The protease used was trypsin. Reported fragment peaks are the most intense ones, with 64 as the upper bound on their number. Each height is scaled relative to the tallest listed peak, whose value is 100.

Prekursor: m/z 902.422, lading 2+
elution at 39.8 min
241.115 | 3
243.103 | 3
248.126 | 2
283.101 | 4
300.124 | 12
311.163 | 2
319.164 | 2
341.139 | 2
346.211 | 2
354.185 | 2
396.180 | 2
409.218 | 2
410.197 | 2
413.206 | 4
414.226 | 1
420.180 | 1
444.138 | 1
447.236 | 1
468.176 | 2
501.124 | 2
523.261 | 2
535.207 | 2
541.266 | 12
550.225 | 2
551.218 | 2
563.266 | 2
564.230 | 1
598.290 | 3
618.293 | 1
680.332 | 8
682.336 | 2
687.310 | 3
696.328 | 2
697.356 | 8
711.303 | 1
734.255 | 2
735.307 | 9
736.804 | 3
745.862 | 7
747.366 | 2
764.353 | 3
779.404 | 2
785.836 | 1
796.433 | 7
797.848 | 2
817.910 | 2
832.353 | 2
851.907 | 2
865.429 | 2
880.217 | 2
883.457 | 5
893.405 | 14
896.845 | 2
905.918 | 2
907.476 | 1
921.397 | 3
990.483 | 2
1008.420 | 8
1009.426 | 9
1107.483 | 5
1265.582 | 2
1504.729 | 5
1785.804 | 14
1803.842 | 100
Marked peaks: y3 +AQK (346.211), y5 +GC(+57.02) (563.266), y7 +GD (735.307), y8 +W (921.397), y9 +S (1008.420), y10 +V (1107.483), y13++ +QGV (696.328), y14 +L (1504.729), b3 +NGQ (300.124), b5 +LQ (541.266), b6 +G (598.290), b7 +V (697.356), b8 +V (796.433), b9 +S (883.457), y13-H2O++ (687.310), b3-NH3 (283.101), b4-NH3 (396.180), b5-H2O (523.261), b7-NH3 (680.332), b8-NH3 (779.404), prec-H2O++ (893.405), prec (1803.842), y9 13C (1009.426)
Peptide matches:
#1 NGQLQGVVSWGDGC(+57.02)AQK - high
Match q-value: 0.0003; Source protein: Serine protease 1 (PRSS1, P07477); Residues: 207-223; Measured neutral mass: 1802.829 Da; Stretches of unproven order: N1-Q3, G11-D12, G13-C14, A15-K17